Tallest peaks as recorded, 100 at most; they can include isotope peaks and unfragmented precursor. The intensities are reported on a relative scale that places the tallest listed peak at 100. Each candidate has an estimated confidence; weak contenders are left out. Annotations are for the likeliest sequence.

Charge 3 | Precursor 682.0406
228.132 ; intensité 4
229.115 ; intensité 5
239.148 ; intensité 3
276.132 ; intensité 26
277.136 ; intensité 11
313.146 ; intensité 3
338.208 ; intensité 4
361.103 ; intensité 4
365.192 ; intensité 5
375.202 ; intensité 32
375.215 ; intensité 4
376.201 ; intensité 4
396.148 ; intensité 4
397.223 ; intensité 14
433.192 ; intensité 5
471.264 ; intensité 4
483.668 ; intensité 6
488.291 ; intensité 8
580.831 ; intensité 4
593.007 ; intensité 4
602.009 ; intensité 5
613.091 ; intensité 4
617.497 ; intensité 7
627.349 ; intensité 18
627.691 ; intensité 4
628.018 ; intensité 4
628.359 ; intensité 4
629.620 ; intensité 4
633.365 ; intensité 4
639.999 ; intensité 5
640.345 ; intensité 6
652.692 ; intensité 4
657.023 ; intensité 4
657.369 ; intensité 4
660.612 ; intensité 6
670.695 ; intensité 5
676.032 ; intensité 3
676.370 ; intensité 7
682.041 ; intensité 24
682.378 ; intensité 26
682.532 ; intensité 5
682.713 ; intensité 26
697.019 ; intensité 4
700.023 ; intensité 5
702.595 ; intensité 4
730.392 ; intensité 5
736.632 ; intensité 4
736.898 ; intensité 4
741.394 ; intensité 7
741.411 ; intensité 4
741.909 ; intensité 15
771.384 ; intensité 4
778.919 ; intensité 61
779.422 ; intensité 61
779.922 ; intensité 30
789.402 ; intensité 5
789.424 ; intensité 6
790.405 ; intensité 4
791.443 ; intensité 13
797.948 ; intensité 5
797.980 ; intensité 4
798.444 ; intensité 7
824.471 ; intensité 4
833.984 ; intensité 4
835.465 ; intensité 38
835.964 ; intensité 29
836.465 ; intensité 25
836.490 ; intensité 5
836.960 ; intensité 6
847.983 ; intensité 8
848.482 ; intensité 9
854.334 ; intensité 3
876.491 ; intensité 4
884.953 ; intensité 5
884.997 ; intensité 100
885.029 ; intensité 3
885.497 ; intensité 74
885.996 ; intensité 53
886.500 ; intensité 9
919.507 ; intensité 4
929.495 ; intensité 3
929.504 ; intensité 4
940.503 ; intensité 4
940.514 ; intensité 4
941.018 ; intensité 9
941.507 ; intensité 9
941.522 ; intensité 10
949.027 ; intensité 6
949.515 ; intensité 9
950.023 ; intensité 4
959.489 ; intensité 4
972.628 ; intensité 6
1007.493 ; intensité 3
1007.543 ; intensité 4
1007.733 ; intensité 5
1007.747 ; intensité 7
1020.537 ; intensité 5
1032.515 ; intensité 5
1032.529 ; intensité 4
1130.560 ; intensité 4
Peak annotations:
276.132  b2
277.136  b2 13C
375.202  b3
397.223  internal LPW
433.192  y4
471.264  b4-NH3
488.291  b4
640.345  internal PWLKD
676.032  precursor-H2O³⁺
676.370  precursor-NH3³⁺
682.041  precursor³⁺
682.378  precursor³⁺ 13C
682.713  precursor³⁺ 13C2
730.392  y12²⁺
771.384  y7-H2O
778.919  y13²⁺
779.422  y13²⁺ 13C
779.922  y13²⁺ 13C2
789.402  y7
790.405  y7 13C
797.948  b13-NH3²⁺
798.444  b13-NH3²⁺ 13C
835.465  y14²⁺
835.964  y14²⁺ 13C
836.465  y14²⁺ 13C2
836.960  y14²⁺ 13C3
876.491  y15-NH3²⁺
884.997  y15²⁺
885.497  y15²⁺ 13C
885.996  y15²⁺ 13C2
886.500  y15²⁺ 13C3
919.507  b15-H2O²⁺
940.514  y16-NH3²⁺
941.018  y16-NH3²⁺ 13C
941.522  y16-NH3²⁺ 13C2
949.027  y16²⁺
1032.515  y9
Call: FQVLPWLKDKLKDEDLG
Chance of being right: 99%
Alternatives: none
Matched intensity: 70%; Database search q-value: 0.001

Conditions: In terms of species, the sample is from Mus musculus. Sample details: material: plasma; extract: endogenous peptide extract. Keep in mind that nobody digested this sample with a protease before measuring it. Measurements were performed with timsTOF HT as the instrument.